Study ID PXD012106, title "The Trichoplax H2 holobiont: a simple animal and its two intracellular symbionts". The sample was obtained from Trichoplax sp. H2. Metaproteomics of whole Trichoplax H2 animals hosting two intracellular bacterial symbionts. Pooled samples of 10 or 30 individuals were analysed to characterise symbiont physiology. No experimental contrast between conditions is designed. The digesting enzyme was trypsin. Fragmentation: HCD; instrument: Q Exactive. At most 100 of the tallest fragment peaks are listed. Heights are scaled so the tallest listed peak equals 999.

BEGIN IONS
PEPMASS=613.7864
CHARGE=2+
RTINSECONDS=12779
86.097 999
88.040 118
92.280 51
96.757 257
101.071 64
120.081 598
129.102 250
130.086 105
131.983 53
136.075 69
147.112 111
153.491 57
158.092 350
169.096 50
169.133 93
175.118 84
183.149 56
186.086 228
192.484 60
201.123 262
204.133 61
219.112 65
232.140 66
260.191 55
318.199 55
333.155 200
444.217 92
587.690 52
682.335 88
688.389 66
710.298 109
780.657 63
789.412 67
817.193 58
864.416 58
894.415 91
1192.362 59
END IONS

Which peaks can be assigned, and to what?
imm(L/I) = 86.097; imm(F) = 120.081; a2 = 158.092; y1-H2O = 129.102; b2 = 186.086; b3 = 333.155; imm(D) = 88.040; y1 = 147.112; y6 = 710.298; y1-NH3 = 130.086; y8 = 894.415; internal AF = 219.112; y2 = 204.133

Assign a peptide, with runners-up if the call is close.
  NAFALFDEDGK (confidence 99%)

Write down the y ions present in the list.
y1, y2, y6 and y8.

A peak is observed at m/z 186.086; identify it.
m/z 186.086 is labelled b2, which refers to the first 2 residues (NA), charge 1+.